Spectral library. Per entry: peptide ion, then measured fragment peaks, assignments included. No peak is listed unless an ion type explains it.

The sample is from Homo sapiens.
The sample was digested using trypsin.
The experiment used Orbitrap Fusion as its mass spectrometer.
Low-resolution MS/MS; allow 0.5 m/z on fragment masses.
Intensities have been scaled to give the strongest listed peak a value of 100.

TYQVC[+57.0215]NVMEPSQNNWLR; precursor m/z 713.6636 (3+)
mz 136.12 intens 32 immonium Y
mz 158.99 intens 35 immonium W
mz 175.13 intens 30 y1
mz 237.15 intens 50 a2
mz 393.21 intens 32 b3
mz 492.35 intens 21 b4
mz 507.81 intens 74 y8^2
mz 588.34 intens 32 y4
mz 702.31 intens 29 y5
mz 766.20 intens 20 b6
mz 824.41 intens 21 y13^2 or b14-18^2
mz 830.50 intens 20 y6
mz 848.42 intens 21 b7-17
mz 865.42 intens 18 b7
mz 917.64 intens 40 b15-18^2 or y7
mz 1014.52 intens 100 y8
mz 1015.46 intens 44 y8 13C
Confidence: very strong, 99%

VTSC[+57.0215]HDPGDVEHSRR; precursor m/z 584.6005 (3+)
mz 173.06 intens 11 a2
mz 175.03 intens 8 y1
mz 270.09 intens 4 b3-18
mz 342.68 intens 13 y5^2
mz 392.33 intens 28 y6^2
mz 489.08 intens 10 y12^3
mz 526.89 intens 100 y9^2
mz 555.15 intens 8 y4
mz 653.12 intens 13 y11^2
mz 700.41 intens 8 b6
mz 732.71 intens 7 y12^2
mz 776.33 intens 12 y13^2
mz 827.00 intens 16 y14^2
Confidence: very strong, 99%